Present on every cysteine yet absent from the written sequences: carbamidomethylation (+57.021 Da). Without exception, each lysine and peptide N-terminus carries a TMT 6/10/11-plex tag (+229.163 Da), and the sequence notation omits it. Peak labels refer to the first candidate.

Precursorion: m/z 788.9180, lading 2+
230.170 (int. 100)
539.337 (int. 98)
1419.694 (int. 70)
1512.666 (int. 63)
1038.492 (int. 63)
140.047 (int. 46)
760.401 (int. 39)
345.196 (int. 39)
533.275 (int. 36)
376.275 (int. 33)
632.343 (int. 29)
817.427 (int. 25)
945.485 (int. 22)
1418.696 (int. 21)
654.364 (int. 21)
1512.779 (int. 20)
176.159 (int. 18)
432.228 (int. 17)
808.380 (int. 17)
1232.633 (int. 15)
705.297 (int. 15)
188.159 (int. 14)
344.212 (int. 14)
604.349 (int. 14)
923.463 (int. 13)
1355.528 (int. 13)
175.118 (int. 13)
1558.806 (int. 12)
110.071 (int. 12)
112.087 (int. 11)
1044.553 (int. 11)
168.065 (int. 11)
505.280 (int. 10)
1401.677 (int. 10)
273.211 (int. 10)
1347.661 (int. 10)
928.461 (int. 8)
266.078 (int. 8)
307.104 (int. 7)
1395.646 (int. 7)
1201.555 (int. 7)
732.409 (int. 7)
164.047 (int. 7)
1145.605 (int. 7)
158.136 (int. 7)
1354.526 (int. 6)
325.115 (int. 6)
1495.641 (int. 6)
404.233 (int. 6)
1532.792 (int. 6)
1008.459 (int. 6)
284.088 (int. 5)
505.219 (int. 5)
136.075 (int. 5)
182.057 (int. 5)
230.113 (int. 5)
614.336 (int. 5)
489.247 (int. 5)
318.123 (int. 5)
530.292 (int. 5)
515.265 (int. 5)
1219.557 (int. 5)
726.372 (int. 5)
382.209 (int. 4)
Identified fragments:
whole tag: 230.170
y2: 539.337
b7: 1038.492
b5: 760.401
b1: 345.196
b3: 533.275
y1: 376.275
b4: 632.343
y4: 817.427
y5: 945.485
y3: 654.364
b2: 432.228
y8: 1232.633
a4: 604.349
b6: 923.463
y6: 1044.553
a3: 505.280
y5-17: 928.461
b8: 1201.555
a5: 732.409
y7: 1145.605
a2: 404.233
immonium Y: 136.075
b4-18: 614.336
b3-18: 515.265
Candidates:
  DSTVQYDYK (very strong)
Modified residues: only the fixed ones; Matched intensity: 55%; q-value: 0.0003; Protein: ZP domain-containing protein (NEMVEDRAFT_v1g204835, A7S0C8); Residues: 265-273; Taxon: Nematostella vectensis; Order not shown by the fragments: none

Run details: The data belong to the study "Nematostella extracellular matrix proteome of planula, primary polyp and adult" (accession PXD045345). Origin (species): Nematostella vectensis. The sample: material: decellularized mesoglea (extracellular matrix). Digestion enzyme: trypsin. Measured on Q Exactive.